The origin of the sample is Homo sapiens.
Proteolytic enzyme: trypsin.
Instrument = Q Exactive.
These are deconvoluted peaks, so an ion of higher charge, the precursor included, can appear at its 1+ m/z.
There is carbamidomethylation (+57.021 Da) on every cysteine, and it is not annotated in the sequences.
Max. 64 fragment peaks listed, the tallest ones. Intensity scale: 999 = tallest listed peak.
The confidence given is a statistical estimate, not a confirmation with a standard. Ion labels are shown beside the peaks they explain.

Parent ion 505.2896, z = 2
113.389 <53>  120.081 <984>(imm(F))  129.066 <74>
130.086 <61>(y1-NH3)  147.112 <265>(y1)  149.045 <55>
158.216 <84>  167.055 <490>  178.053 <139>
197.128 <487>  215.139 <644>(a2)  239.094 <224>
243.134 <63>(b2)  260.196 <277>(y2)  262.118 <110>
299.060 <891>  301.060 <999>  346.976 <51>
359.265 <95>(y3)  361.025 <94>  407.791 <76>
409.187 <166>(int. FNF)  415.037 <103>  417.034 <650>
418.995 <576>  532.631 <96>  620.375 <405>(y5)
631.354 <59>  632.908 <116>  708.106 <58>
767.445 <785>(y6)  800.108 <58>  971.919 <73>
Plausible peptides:
#1 EIFNFVLK 98%
PTMs: none
Formula: C50H76N10O12
Mass error: +0.2 ppm
Share of listed intensity explained: 40%
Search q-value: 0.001
Protein match: DNA-dependent protein kinase catalytic subunit (PRKDC, P78527)
Residues: 247-254
Species: Homo sapiens
Order not fixed by the main ion series: E1-I2, N4-F5